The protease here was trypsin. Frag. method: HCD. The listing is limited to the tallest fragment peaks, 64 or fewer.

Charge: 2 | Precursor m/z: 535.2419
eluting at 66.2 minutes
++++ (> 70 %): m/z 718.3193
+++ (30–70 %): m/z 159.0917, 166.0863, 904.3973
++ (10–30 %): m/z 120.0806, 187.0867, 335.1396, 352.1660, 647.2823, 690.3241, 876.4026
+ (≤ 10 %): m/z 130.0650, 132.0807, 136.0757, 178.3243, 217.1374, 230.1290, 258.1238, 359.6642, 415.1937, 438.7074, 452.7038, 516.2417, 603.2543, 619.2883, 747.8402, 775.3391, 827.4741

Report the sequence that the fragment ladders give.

Precursor m/z 535.2419 at 2+ works out to 1068.469 Da neutral mass.

b ions read from the N-terminal end; the starting point is a proton (1.007):
b? 415.1937: +414.1864 = residues not identified by this step
b? 516.2417: +101.0480 = T
b? 647.2823: +131.0406 = M
b? 718.3193: +71.0370 = A
b? 904.3973: +186.0780 = W
The last b ion falls 147.07 short of MH+ minus water, which corresponds to F

Sequence with mass gaps: (414.1864 Da)TMAWF.

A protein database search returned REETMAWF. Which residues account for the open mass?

Gap 414.1864 -> REE (414.186)
Peptide mass: 1068.470 Da (calculated).

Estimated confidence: 0.98
Peak identities: y1 = 166.0863, y2 = 352.1660, b3 = 415.1937, b4 = 516.2417, b5 = 647.2823, b6 = 718.3193, b6++ = 359.6642, b7 = 904.3973, b7++ = 452.7038, a5 = 619.2883, a6 = 690.3241, a7 = 876.4026, internal AW-CO = 230.1290, internal AW = 258.1238, imm F = 120.0806, imm W = 159.0917